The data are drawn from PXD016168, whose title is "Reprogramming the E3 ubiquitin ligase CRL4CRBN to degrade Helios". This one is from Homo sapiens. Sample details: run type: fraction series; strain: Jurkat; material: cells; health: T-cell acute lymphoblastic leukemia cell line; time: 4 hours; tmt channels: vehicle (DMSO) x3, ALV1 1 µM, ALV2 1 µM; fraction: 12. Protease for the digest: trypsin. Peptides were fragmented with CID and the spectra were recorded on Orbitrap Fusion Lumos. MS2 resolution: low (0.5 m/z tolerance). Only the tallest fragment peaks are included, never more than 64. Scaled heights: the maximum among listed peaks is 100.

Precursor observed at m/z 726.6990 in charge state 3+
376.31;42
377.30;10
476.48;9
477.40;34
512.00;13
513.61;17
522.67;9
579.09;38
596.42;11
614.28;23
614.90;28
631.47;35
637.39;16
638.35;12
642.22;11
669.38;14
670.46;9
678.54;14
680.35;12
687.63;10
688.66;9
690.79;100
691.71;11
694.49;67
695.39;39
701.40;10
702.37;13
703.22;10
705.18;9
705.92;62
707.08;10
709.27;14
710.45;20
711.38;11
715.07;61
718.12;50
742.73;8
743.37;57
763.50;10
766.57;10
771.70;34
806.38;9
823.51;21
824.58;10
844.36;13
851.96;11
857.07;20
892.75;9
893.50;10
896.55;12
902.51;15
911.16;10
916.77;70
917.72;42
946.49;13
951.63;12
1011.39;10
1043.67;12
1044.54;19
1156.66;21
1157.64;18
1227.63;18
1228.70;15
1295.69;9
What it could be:
#1 [TMT6plex]-TSDFN[Deamidated]TFLAQEGC[Carbamidomethyl]TK[TMT6plex] (fairly high)
Modifications: a TMT 6/10/11-plex tag on the N-terminus, deamidation on N5, carbamidomethylation on C13 and a TMT 6/10/11-plex tag on K15; Molecular formula: C89[13C]8H150N20[15N]2O32S; Calculated monoisotopic mass: 2177.0716 Da; Matched intensity: 37%; Cleavages seen: 10 of 14; Source protein: Cysteine and histidine-rich domain-containing protein 1 (CHORDC1, Q9UHD1); Species: Homo sapiens; Residues whose order the peaks leave open: T1-F4, N5-T6
Labelled peaks:
376.31	y1
377.30	y1 iso1
476.48	y6²⁺
477.40	y2
512.00	y7²⁺
579.09	b8²⁺
614.28	b9²⁺
637.39	y3
642.22	y9²⁺
669.38	b10-H2O²⁺
678.54	b10²⁺
680.35	b4
694.49	y4
695.39	y4 iso1
771.70	b12²⁺
823.51	y5
824.58	y5 iso1
896.55	b6
951.63	y6
1043.67	b7
1156.66	b8
1157.64	b8 iso1
1227.63	b9
1228.70	b9 iso1